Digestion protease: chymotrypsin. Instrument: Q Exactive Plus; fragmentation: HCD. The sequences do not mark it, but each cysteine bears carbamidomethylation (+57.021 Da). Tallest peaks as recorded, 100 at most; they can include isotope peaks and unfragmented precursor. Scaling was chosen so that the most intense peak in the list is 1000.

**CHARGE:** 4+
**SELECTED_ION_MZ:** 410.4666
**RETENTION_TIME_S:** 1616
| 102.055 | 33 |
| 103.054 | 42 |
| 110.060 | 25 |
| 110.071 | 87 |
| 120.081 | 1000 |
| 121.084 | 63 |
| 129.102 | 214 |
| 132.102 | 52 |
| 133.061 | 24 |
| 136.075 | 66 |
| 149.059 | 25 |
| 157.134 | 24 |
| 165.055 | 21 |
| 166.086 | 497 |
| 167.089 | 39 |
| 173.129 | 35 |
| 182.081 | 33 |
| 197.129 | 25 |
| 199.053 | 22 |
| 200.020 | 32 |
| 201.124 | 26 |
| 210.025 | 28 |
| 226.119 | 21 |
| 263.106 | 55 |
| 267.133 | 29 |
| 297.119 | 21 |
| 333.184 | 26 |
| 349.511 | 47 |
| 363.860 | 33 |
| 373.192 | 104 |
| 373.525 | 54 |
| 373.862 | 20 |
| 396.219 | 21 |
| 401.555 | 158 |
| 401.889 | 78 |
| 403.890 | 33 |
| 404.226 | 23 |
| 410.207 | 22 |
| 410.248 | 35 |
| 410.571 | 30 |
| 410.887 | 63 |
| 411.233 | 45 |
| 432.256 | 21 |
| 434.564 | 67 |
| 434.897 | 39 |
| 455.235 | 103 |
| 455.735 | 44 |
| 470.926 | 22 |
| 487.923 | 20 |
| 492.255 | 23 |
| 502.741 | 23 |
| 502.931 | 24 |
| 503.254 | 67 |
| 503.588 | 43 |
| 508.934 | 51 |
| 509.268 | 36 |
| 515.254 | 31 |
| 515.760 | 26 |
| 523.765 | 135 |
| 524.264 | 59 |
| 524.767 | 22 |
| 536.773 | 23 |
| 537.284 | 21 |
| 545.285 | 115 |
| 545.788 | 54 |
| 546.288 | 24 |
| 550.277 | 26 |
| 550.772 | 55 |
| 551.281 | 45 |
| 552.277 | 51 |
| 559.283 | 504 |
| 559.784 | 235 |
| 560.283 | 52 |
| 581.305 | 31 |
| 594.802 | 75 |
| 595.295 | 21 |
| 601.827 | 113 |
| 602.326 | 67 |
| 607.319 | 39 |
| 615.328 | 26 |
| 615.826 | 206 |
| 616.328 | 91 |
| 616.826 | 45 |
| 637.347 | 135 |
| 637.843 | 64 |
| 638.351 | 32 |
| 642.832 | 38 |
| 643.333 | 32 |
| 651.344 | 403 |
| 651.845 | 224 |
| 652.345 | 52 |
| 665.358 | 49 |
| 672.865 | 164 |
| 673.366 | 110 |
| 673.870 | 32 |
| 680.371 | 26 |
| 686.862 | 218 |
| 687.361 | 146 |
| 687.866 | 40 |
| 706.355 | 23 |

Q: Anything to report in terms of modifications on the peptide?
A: None to report.

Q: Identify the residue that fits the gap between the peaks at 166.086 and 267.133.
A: Delta = 101.047; match: threonine (T) (residue mass 101.048).

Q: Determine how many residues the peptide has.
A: Residue count: 15.

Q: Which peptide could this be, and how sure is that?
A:
* LSHGRSRDHAIAATF | high, 99%

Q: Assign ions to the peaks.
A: 110.071 -> imm. H | 120.081 -> imm. F | 121.084 -> imm. F iso1 | 166.086 -> y1 | 167.089 -> y1 iso1 | 173.129 -> a2 | 201.124 -> b2 | 267.133 -> y2 | 349.511 -> b9+++ | 373.192 -> b10+++ | 373.525 -> b10+++ iso1 | 373.862 -> b10+++ iso2 | 434.564 -> b12+++ | 434.897 -> b12+++ iso1 | 455.235 -> b8++ | 455.735 -> b8++ iso1 | 492.255 -> y9-H2O++ | 515.254 -> b9-NH3++ | 515.760 -> b9-NH3++ iso1 | 523.765 -> b9++ | 524.264 -> b9++ iso1 | 524.767 -> b9++ iso2 | 550.277 -> b10-H2O++ | 550.772 -> b10-NH3++ | 559.283 -> b10++ | 559.784 -> b10++ iso1 | 560.283 -> b10++ iso2 | 615.826 -> b11++ | 616.328 -> b11++ iso1 | 616.826 -> b11++ iso2 | 642.832 -> b12-NH3++ | 643.333 -> b12-NH3++ iso1 | 651.344 -> b12++ | 651.845 -> b12++ iso1 | 652.345 -> b12++ iso2 | 686.862 -> b13++ | 687.361 -> b13++ iso1 | 687.866 -> b13++ iso2

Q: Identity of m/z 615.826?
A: The ion b11++ accounts for m/z 615.826: the first 11 residues (LSHGRSRDHAI), charge 2+.

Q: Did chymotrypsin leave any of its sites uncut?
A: Missed after L1; count 1.

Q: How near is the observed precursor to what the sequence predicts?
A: Since the calculated m/z is 410.4669, the error works out to -0.8 ppm.